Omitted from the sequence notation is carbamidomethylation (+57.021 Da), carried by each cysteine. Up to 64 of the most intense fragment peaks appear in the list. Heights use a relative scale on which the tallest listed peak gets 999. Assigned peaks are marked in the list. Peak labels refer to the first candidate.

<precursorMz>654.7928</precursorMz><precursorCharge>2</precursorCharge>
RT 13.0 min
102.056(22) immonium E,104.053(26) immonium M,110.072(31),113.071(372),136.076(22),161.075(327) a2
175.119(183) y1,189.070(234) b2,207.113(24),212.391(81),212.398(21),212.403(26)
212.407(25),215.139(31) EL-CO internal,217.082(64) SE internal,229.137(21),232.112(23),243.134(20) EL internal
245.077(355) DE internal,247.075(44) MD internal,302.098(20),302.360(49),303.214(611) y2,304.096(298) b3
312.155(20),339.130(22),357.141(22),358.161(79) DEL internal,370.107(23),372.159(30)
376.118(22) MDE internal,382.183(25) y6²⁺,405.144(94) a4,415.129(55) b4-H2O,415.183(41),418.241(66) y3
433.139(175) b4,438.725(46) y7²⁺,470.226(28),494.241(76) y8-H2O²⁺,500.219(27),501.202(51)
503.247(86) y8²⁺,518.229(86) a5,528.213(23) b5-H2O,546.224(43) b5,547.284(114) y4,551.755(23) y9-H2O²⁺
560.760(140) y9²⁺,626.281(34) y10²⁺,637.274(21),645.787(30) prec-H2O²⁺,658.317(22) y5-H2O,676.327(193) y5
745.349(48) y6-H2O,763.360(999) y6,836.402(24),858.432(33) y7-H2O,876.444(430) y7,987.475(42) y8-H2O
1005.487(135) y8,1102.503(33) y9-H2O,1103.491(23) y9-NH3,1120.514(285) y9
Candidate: GMDELSEEDKR, 0.99
Theoretical neutral mass: 1307.5663 Da | Error: +3.6 ppm | Explained intensity: 85% | Bond coverage: 10 of 10 | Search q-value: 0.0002 | Source protein: ATP synthase subunit beta (atpD, Q5ZRA1) | Organism: Legionella pneumophila | Precursor neutral mass: 1307.571 Da | Specificity: one end was not made by the enzyme | Stretches of unproven order: none

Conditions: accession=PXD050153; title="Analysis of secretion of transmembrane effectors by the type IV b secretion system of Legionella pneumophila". The sample derives from Legionella pneumophila. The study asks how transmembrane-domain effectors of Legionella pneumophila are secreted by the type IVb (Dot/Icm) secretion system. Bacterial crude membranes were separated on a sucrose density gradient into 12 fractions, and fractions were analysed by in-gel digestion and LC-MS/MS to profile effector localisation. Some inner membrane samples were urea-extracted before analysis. Proteolytic enzyme: trypsin. Fragment spectra were generated by HCD and measured on Q Exactive.